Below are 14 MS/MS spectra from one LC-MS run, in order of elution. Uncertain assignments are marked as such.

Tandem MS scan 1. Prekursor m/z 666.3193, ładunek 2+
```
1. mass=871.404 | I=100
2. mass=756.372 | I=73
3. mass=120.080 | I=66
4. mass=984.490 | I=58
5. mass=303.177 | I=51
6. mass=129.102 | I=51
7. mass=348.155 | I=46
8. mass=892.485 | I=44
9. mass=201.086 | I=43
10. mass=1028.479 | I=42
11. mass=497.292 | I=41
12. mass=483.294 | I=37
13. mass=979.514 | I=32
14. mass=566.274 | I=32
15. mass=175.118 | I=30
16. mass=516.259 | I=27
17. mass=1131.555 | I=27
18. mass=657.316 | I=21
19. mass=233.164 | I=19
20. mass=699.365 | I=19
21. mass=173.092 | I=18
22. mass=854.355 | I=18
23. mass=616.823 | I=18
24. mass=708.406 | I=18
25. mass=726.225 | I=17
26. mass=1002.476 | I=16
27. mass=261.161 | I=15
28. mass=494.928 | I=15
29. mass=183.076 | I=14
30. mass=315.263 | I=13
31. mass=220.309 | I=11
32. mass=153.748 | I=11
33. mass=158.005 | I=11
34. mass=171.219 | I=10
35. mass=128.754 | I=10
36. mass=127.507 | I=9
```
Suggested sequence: EAFLN[+0.9840]GSDGHKR
Confidence: firm, 99%
Also possible: none close
Formula: C56H86N18O20
Fragment annotation: 175.118 y1; 497.292 y4; 699.365 y6; 756.372 y7; 871.404 y8; 984.490 y9; 1131.555 y10; 566.274 y10^2; 201.086 b2; 348.155 b3; 183.076 b2-H2O; 173.092 a2; 657.316 parent-H2O^2; 233.164 internal FL-CO; 261.161 internal FL; 120.080 F immonium

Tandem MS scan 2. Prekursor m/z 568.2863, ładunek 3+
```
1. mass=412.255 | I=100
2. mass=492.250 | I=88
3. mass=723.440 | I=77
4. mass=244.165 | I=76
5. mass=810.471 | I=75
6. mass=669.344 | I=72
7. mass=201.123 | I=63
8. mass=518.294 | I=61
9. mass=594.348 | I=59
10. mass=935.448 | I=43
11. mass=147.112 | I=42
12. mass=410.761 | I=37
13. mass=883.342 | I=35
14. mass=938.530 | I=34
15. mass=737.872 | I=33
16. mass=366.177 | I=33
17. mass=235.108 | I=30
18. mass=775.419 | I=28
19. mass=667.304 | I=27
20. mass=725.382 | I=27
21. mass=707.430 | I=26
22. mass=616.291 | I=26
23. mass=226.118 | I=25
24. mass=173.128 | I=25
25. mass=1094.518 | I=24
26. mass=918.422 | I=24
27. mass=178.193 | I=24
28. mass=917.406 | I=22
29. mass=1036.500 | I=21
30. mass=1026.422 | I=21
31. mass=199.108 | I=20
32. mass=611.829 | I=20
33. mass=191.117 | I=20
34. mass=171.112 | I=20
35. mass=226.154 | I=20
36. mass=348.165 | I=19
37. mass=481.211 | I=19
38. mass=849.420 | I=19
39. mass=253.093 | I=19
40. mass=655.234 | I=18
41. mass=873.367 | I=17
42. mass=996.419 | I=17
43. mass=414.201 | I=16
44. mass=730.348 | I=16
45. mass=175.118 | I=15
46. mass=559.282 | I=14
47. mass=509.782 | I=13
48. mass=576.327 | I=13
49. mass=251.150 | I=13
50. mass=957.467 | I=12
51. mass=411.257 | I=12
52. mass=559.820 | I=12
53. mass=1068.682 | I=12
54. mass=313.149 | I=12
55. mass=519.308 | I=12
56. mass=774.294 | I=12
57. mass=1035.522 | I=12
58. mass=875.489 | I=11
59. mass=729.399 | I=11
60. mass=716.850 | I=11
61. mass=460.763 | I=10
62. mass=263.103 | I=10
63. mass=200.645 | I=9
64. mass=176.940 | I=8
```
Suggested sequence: DLHDAN[+0.9840]TDLIGRHPK
Confidence: good, 85%
Also possible: something unlisted - speculative, 15%
Formula: C72H115N23O25
Fragment annotation: 147.112 y1; 244.165 y2; 191.117 y3^2; 594.348 y5; 707.430 y6; 410.761 y7^2; 611.829 y11^2; 669.344 y12^2; 737.872 y13^2; 492.250 y13^3; 366.177 b3; 883.342 b8; 996.419 b9; 730.348 b13^2; 226.154 y2-H2O; 348.165 b3-H2O; 201.123 a2

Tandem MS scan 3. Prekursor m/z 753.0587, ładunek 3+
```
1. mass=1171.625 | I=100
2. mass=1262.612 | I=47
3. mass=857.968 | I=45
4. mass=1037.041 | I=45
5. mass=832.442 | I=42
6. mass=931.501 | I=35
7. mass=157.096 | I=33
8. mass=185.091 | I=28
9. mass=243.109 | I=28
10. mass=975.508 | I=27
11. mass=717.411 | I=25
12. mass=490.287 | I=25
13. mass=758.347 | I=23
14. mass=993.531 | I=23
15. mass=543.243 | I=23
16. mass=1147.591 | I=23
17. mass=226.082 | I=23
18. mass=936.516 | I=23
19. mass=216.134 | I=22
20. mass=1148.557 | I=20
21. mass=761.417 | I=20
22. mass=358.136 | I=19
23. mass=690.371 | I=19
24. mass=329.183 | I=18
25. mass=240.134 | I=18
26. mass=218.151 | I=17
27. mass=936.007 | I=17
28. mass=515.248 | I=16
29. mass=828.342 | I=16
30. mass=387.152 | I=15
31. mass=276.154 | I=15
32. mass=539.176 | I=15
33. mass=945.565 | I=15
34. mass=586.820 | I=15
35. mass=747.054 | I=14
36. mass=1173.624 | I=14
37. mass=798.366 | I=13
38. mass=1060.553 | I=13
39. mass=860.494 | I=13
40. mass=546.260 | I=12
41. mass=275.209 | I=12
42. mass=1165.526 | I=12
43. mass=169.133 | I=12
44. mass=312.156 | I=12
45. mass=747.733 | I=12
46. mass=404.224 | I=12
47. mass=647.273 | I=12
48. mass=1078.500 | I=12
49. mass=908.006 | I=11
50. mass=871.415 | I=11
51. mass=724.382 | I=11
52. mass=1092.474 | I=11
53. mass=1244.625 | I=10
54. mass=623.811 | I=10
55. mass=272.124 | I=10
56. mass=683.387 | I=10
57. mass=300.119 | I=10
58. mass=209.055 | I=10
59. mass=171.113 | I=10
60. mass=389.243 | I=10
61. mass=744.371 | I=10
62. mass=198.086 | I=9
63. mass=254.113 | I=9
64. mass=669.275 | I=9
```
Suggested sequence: SPSN[+0.9840]GVGSLASKPVDVASDNVKK
Confidence: firm, 98%
Also possible: none close
Formula: C95H161N27O36
Fragment annotation: 275.209 y2; 690.371 y6; 761.417 y7; 860.494 y8; 975.508 y9; 1171.625 y11; 857.968 y17^2; 936.007 y19^2; 993.531 y20^2; 1037.041 y21^2; 185.091 b2; 272.124 b3; 387.152 b4; 543.243 b6; 871.415 b10; 254.113 b3-H2O; 669.275 b8-H2O; 157.096 a2; 515.248 a6; 747.054 parent-H2O^3; 300.119 internal PSN[+0.9840]; 312.156 internal PVD; 329.183 internal GSLA; 936.516 y19^2 M+1

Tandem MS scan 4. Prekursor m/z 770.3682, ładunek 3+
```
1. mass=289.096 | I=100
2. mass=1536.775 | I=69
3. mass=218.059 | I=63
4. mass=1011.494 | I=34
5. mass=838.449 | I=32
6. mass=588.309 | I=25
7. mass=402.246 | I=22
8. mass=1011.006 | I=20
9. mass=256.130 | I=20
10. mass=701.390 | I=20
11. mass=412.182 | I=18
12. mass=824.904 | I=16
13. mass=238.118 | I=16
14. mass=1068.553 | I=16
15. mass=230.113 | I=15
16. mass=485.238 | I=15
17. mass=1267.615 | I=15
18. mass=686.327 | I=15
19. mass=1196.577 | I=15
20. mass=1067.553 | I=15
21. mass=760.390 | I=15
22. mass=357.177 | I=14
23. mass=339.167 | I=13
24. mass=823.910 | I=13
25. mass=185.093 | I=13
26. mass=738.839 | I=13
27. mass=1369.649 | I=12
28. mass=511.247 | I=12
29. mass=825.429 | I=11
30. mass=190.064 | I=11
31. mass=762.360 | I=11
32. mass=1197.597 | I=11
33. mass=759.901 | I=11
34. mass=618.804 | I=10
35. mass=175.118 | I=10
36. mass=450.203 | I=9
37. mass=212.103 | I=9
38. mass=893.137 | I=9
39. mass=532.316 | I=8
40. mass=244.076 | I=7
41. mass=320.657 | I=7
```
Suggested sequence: C[+57.0215]GAPSATQPATAETQHIADQVR
Confidence: good, 90%
Also possible: none close
Formula: C94H153N31O35S
Fragment annotation: 175.118 y1; 402.246 y3; 588.309 y5; 701.390 y6; 838.449 y7; 1067.553 y9; 1536.775 y14; 1011.006 y19^2; 218.059 b2; 289.096 b3; 823.910 y15-H2O^2; 190.064 a2; 185.093 internal PS; 212.103 internal TQ-H2O; 230.113 internal TQ; 238.118 internal APS-H2O; 256.130 internal APS; 357.177 internal PSAT; 485.238 internal PSATQ; 1068.553 y9 M+1

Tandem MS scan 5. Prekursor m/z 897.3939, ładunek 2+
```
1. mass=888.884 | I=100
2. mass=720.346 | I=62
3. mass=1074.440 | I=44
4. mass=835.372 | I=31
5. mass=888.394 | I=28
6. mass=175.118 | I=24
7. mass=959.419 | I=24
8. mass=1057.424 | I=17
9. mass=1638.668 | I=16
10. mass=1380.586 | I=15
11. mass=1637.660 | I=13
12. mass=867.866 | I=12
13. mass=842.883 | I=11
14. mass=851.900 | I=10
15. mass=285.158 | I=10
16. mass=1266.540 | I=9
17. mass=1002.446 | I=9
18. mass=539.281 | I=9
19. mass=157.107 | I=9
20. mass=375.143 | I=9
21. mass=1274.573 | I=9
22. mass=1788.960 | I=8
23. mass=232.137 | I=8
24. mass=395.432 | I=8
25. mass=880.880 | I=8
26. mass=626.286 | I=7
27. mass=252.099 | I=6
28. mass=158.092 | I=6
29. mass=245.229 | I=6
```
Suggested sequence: RPC[+57.0215]PFWN[+0.9840]DISQC[+57.0215]GR
Confidence: firm, 98%
Also possible: none close
Formula: C76H112N24O23S2
Fragment annotation: 175.118 y1; 232.137 y2; 720.346 y6; 835.372 y7; 1380.586 y11; 1637.660 y13; 959.419 b7; 1074.440 b8; 1274.573 b10; 157.107 y1-H2O; 158.092 y1-NH3; 375.143 y3-NH3; 1266.540 y10-NH3; 1057.424 b8-NH3; 888.394 parent-H2O^2; 888.884 parent-NH3^2; 1638.668 y13 M+1

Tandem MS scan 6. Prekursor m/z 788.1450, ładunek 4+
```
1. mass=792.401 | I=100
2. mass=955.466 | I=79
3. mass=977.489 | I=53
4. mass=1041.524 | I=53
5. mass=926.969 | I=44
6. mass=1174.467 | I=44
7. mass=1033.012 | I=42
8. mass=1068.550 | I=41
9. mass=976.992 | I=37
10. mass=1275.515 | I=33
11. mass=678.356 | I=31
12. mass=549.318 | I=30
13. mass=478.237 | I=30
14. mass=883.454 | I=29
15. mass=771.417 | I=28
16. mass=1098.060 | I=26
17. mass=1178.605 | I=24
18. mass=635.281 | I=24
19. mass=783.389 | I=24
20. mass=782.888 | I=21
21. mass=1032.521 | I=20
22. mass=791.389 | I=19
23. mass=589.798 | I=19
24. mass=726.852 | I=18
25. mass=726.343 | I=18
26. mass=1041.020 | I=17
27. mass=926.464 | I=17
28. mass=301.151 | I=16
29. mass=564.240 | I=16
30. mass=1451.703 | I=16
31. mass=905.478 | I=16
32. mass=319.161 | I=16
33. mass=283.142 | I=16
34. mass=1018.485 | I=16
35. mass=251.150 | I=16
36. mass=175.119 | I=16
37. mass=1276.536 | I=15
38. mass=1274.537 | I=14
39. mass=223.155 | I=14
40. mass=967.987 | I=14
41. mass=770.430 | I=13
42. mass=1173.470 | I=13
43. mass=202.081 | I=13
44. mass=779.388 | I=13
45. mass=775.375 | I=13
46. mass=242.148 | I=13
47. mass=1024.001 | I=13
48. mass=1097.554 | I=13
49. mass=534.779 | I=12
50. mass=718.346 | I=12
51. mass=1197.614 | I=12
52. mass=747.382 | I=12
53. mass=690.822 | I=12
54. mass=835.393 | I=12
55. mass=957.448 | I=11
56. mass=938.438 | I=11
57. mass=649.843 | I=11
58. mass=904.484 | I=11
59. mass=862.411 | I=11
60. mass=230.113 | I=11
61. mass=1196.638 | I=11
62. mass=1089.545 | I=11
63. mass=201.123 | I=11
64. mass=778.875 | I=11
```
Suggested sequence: HLGQIENYLQTSSLLASDHHLTEEERK selected as M+1
Confidence: firm, 99%
Also possible: none close
Formula: C135H214N40O47
Fragment annotation: 791.389 y6; 904.484 y7; 1041.524 y8; 1178.605 y9; 589.798 y9^2; 690.822 y11^2; 1451.703 y12; 726.343 y12^2; 782.888 y13^2; 926.464 y16^2; 976.992 y17^2; 1041.020 y18^2; 1097.554 y19^2; 251.150 b2; 549.318 b5; 678.356 b6; 792.401 b7; 955.466 b8; 478.237 b8^2; 1068.550 b9; 534.779 b9^2; 967.987 y17-H2O^2; 1032.521 y18-NH3^2; 775.375 b7-NH3; 938.438 b8-NH3; 977.489 b18-NH3^2; 223.155 a2; 783.389 parent-H2O^4; 201.123 internal SL; 230.113 internal QT; 242.148 internal QI; 926.969 y16^2 M+1; 1098.060 y19^2 M+1

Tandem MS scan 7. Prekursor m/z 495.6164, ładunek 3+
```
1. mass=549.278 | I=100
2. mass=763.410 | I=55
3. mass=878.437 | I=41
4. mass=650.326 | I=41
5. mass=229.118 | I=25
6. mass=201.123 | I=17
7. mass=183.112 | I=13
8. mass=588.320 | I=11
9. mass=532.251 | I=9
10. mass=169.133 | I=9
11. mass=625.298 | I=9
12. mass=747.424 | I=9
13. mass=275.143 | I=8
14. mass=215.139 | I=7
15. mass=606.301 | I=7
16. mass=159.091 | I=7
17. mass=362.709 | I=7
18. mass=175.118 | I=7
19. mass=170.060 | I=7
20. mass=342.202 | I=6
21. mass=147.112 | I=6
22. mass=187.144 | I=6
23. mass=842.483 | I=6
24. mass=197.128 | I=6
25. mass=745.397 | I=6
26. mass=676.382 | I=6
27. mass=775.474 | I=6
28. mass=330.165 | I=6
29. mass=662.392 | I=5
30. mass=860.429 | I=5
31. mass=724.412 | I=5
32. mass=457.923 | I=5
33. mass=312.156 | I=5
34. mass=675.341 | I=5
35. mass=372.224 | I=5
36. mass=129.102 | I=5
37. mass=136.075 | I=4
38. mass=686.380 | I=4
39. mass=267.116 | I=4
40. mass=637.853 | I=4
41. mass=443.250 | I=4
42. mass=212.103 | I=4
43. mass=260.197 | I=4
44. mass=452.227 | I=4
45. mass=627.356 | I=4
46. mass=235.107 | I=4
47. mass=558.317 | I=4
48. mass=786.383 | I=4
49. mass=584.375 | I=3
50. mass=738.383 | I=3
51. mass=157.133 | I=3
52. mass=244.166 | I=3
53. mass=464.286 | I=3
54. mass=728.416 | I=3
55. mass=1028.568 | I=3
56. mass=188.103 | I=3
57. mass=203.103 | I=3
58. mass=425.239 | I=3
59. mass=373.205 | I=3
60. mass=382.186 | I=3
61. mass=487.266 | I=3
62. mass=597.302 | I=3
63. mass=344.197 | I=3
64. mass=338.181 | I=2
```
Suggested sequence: IPVFWSQRPNLK
Confidence: good, 90%
Also possible: none close
Formula: C71H109N19O16
Fragment annotation: 147.112 y1; 260.197 y2; 842.483 y7; 1028.568 y8; 588.320 y9^2; 637.853 y10^2; 686.380 y11^2; 457.923 y11^3; 129.102 y1-H2O; 159.091 W immonium

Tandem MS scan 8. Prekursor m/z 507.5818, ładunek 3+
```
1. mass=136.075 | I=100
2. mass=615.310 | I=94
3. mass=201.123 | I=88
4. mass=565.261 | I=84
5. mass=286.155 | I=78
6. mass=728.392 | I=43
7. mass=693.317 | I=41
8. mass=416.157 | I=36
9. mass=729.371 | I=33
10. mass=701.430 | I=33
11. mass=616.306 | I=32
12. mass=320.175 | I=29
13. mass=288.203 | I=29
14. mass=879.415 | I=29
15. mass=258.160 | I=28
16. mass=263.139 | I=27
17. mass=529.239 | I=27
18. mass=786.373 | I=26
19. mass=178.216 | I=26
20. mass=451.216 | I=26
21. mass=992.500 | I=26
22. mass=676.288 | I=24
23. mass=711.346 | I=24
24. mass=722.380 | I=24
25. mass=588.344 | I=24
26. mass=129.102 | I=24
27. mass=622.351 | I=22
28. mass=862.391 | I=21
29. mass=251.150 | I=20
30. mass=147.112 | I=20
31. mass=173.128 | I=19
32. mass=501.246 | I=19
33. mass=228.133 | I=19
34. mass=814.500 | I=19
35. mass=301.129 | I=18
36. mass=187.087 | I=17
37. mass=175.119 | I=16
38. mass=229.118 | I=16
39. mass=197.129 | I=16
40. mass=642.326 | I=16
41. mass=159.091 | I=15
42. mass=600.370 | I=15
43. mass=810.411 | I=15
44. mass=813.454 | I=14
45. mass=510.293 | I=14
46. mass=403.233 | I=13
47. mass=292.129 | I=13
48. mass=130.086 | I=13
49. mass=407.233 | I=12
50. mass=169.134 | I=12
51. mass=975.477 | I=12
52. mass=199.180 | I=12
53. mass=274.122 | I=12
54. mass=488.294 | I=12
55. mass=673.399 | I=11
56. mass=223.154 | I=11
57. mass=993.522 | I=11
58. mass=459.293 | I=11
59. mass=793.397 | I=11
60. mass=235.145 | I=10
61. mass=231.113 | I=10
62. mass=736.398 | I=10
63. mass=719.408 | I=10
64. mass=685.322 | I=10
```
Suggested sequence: LDYHISVQNMMR[+14.0157]
Confidence: tentative, 50%
Also possible: something unlisted - tentative, 50%
Fragment annotation: 320.175 y2; 451.216 y3; 565.261 y4; 693.317 y5; 879.415 y7; 992.500 y8; 229.118 b2; 529.239 b4; 642.326 b5; 676.288 y5-NH3; 862.391 y7-NH3; 975.477 y8-NH3; 711.346 b6-H2O; 810.411 b7-H2O; 201.123 a2; 501.246 a4; 416.157 internal DYH; 136.075 Y immonium

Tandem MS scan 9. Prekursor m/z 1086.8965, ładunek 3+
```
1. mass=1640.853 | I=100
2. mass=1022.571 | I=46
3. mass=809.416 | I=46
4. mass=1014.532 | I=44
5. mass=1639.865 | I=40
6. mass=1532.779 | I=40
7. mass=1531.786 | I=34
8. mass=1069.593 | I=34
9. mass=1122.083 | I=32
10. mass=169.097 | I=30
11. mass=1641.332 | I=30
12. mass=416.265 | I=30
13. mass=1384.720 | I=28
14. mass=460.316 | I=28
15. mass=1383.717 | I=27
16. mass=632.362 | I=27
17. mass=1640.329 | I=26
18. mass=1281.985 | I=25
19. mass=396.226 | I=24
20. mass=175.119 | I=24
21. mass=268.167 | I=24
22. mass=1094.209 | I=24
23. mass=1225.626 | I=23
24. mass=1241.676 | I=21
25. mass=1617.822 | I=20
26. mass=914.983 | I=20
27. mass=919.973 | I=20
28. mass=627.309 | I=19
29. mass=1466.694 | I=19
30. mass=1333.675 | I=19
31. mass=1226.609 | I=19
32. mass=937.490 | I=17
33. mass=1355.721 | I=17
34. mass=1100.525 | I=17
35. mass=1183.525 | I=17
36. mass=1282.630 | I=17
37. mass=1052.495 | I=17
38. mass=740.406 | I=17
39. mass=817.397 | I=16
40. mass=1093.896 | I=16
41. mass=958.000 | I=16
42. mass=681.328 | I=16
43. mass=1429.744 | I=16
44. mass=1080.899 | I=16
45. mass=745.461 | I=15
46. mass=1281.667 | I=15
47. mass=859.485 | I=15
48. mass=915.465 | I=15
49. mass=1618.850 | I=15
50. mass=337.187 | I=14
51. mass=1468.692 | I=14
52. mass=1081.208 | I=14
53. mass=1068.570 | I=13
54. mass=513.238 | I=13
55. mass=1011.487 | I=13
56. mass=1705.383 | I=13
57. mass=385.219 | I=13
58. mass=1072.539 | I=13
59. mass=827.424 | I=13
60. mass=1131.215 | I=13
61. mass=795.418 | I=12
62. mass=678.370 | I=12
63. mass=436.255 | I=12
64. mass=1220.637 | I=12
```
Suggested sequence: RLDSC[+57.0215]GKPGELGLPHPLSTGGLPVASEDGALR selected as M+2
Confidence: good, 90%
Also possible: none close
Formula: C139H230N42O46S
Fragment annotation: 175.119 y1; 416.265 y4; 1014.532 y10; 1429.744 y15; 1639.865 y17; 937.490 y19^2; 1220.637 y25^2; 385.219 b3; 817.397 b7; 1100.525 b10; 1383.717 b13; 1617.822 b15; 809.416 b15^2; 958.000 b18^2; 1122.083 b22^2; 1384.720 y28-NH3^2; 627.309 b12-NH3^2; 1532.779 b31-H2O^2; 1355.721 a13; 268.167 internal GLP

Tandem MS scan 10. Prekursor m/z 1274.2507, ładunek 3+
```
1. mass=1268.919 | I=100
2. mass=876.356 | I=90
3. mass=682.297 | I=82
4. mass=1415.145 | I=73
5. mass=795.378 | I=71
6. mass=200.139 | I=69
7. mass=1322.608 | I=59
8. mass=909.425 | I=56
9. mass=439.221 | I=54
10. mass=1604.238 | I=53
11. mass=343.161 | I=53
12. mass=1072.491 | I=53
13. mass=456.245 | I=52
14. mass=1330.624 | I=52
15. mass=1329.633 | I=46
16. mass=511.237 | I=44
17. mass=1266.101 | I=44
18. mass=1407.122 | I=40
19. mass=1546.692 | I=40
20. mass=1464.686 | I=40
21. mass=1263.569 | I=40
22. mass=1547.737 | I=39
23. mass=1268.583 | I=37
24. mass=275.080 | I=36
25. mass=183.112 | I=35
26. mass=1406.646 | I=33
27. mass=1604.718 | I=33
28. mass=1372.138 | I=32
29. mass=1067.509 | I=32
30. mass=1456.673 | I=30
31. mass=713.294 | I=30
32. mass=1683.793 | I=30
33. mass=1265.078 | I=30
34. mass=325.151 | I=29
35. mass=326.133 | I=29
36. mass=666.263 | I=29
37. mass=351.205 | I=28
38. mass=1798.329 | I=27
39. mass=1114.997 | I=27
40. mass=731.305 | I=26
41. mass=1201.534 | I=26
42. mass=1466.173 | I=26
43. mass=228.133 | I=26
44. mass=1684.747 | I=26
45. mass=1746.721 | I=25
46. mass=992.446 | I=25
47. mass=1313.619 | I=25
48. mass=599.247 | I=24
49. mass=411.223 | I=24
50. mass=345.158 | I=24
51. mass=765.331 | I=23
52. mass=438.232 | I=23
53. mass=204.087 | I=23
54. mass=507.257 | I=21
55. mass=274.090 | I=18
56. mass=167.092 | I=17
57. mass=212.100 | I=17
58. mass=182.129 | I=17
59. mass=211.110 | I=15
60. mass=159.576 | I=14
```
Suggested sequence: QVDLC[+57.0215]NYVSVNGATAHPH[+57.0215]IENDGTVYNIGNC[+57.0215]FGK
Confidence: speculative, 20%
Also possible: QVDLC[+57.0215]NYVSVNGATAH[+57.0215]PHIENDGTVYNIGNC[+57.0215]FGK - speculative, 20%; something unlisted - tentative, 60%
Positional isomers that this scan does not fully resolve.
Fragment annotation, taking the likeliest candidate: 351.205 y3; 511.237 y4; 682.297 y6; 795.378 y7; 909.425 y8; 1072.491 y9; 1329.633 y12; 1114.997 y19^2; 1265.078 y23^2; 1415.145 y26^2; 1464.686 y27^2; 228.133 b2; 343.161 b3; 456.245 b4; 992.446 b8; 1067.509 b19^2; 1456.673 b26^2; 1406.646 y26-NH3^2; 211.110 b2-NH3; 325.151 b3-H2O; 326.133 b3-NH3; 438.232 b4-H2O; 439.221 b4-NH3; 599.247 b5-NH3; 713.294 b6-NH3; 876.356 b7-NH3; 200.139 a2; 1268.583 parent-NH3^3; 275.080 internal C[+57.0215]N; 1268.919 parent-NH3^3 M+1

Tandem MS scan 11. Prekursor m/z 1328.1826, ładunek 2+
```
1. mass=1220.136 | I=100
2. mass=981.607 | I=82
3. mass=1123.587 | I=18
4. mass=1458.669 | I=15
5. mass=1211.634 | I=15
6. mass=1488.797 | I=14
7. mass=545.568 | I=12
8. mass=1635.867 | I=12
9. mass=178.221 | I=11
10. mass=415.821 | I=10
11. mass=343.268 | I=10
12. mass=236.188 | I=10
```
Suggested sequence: SQPPGISSQHFTYQDPVLLSLSPR selected as M+1
Confidence: tentative, 60%
Also possible: something unlisted - tentative, 40%
Fragment annotation: 981.607 y9; 1488.797 y13; 1635.867 y14; 1220.136 y22^2; 1211.634 y22-NH3^2

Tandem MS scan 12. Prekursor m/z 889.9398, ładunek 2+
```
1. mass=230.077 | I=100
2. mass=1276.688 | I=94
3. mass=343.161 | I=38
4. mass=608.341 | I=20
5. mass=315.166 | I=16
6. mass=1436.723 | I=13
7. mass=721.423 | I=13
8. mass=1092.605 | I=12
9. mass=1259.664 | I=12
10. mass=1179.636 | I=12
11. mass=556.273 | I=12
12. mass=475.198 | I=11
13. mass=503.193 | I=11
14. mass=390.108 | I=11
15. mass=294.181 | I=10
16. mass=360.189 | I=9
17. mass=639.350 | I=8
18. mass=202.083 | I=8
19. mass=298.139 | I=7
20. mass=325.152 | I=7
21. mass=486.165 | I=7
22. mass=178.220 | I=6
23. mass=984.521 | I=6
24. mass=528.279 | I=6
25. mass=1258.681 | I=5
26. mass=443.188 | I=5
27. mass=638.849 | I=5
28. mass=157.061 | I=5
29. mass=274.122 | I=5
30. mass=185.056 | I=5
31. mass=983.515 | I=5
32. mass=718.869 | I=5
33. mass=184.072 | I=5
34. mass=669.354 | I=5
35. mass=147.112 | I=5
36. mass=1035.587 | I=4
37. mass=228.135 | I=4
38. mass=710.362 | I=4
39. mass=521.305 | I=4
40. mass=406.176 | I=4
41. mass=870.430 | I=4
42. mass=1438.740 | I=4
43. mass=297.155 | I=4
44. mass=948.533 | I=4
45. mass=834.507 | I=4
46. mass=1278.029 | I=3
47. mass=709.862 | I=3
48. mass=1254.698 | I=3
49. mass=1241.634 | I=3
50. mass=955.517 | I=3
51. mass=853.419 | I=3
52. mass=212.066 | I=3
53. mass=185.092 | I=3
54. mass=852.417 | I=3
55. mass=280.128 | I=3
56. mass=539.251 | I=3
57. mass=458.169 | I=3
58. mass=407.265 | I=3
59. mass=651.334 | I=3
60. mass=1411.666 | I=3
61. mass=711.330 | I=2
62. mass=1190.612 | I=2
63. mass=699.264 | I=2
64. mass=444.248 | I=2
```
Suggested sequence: NN[+0.9840]LC[+57.0215]PSGSNIISNLFK
Confidence: fair, 80%
Also possible: N[+0.9840]NLC[+57.0215]PSGSNIISNLFK - speculative, 20%
Positional isomers that this scan does not fully resolve.
Fragment annotation, taking the likeliest candidate: 147.112 y1; 294.181 y2; 407.265 y3; 521.305 y4; 608.341 y5; 721.423 y6; 834.507 y7; 1035.587 y9; 1092.605 y10; 1179.636 y11; 1276.688 y12; 638.849 y12^2; 1436.723 y13; 718.869 y13^2; 230.077 b2; 343.161 b3; 503.193 b4; 1258.681 y12-H2O; 1259.664 y12-NH3; 709.862 y13-H2O^2; 212.066 b2-H2O; 325.152 b3-H2O; 486.165 b4-NH3; 202.083 a2; 315.166 a3; 475.198 a4; 185.092 internal PS; 228.135 internal NI; 274.122 internal LC[+57.0215]; 443.188 internal PSGSN; 556.273 internal PSGSNI; 639.350 y12^2 M+1; 710.362 y13-H2O^2 M+1

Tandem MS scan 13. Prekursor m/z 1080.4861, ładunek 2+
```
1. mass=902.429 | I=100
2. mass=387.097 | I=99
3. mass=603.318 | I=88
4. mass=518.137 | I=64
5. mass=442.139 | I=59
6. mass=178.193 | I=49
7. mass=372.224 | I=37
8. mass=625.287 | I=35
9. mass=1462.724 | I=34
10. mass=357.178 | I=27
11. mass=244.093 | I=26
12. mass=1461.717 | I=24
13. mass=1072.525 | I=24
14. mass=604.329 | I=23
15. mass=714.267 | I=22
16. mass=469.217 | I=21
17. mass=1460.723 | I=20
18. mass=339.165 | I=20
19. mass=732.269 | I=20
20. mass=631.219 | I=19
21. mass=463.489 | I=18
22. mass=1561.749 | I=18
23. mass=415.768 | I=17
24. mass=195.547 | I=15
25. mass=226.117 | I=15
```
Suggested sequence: C[+57.0215]EN[-17.0265]MITIENGIPSDPLDMK
Confidence: tentative, 40%
Also possible: something unlisted - tentative, 60%
Fragment annotation: 603.318 y5; 902.429 y8; 1072.525 y10; 387.097 b3; 518.137 b4; 631.219 b5; 732.269 b6; 244.093 internal EN; 339.165 internal IEN-H2O; 357.178 internal IEN; 625.287 internal PSDPLD

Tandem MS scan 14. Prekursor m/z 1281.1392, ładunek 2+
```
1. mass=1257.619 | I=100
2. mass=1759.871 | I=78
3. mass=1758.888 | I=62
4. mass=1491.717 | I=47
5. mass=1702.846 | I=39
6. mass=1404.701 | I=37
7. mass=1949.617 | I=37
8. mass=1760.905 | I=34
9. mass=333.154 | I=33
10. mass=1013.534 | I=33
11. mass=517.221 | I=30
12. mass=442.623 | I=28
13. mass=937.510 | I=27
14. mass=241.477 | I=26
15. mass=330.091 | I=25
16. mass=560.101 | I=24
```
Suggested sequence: QFGMAPGIGPISFPEAQEGLMGIGR selected as M+1
Confidence: good, 90%
Also possible: none close
Formula: C114H178N30O33S2
Fragment annotation: 1257.619 y12; 1404.701 y13; 1491.717 y14; 1758.888 y17; 1013.534 y20^2; 333.154 b3; 517.221 b5-H2O

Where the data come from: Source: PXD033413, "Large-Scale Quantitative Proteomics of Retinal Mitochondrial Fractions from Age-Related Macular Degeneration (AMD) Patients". Taxonomy: Homo sapiens. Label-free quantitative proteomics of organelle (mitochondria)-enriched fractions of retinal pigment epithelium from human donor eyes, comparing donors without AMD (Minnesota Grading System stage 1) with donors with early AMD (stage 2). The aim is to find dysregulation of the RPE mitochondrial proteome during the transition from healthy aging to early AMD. Conditions of this sample: material: retinal pigment epithelium, organelle-enriched fraction; clinical group: early AMD (Minnesota Grading System stage 2). Protein cleavage by trypsin. Source instrument: Orbitrap Fusion Lumos.